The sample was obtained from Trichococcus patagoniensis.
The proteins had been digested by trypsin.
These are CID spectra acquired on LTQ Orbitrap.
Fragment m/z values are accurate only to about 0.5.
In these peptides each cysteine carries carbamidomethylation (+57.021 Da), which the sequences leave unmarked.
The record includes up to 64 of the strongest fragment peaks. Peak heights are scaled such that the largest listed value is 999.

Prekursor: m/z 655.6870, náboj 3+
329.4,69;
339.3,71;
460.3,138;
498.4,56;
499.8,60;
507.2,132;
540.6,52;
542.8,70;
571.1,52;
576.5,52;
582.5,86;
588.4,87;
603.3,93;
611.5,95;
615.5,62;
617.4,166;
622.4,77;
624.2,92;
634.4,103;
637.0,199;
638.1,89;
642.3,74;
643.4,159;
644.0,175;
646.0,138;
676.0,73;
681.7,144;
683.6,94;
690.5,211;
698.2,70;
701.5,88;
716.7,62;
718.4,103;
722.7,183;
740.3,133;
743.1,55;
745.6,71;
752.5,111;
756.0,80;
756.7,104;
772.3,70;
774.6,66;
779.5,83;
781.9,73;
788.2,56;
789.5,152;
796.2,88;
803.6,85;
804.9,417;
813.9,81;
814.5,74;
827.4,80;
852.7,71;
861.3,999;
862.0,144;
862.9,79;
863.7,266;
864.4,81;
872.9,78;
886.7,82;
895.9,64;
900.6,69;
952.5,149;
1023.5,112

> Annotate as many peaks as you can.
861.3 (y15^2+); 804.9 (y14^2+); 952.5 (y8); 740.3 (y13^2+); 507.2 (b9^2+); 1023.5 (y9); 718.4 (y6); 624.2 (b11^2+); 676.0 (y12^2+); 895.9 (b16^2+); 576.5 (y10^2+)

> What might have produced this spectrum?
DKLEEQAKAYADTIITR
Confidence: 0.99